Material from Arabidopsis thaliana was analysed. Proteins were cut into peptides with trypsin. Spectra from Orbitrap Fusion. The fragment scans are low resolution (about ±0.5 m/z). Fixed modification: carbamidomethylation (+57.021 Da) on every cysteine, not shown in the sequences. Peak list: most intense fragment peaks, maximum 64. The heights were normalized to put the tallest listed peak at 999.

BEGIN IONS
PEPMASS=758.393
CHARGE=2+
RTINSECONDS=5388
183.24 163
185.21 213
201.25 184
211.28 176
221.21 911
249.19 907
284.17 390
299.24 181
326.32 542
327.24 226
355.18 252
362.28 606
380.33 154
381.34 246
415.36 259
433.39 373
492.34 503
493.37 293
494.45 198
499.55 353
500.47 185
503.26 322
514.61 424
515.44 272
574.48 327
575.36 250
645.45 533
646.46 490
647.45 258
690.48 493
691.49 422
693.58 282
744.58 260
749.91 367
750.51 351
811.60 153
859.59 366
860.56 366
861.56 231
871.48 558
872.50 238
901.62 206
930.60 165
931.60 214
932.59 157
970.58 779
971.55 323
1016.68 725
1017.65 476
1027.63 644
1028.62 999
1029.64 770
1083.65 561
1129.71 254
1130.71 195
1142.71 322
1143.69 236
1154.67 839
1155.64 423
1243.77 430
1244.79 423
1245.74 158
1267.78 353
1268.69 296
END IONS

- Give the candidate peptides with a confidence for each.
  * TFLALVDTYDVMK, 99%

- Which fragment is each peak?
  492.34 -> y4 | 871.48 -> y7 | 970.58 -> y8 | 1083.65 -> y9 | 1154.67 -> y10 | 1267.78 -> y11 | 249.19 -> b2 | 362.28 -> b3 | 433.39 -> b4 | 645.45 -> b6 | 861.56 -> b8 | 415.36 -> b4-H2O | 221.21 -> a2 | 872.50 -> y7 13C | 971.55 -> y8 13C | 1155.64 -> y10 13C | 1268.69 -> y11 13C

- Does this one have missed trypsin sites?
  No.

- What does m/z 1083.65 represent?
  Ion: y9. m/z: 1083.65. Corresponds to the last 9 residues (LVDTYDVMK), charge 1+.

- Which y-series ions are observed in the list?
  y4, y7, y8, y9, y10 and y11.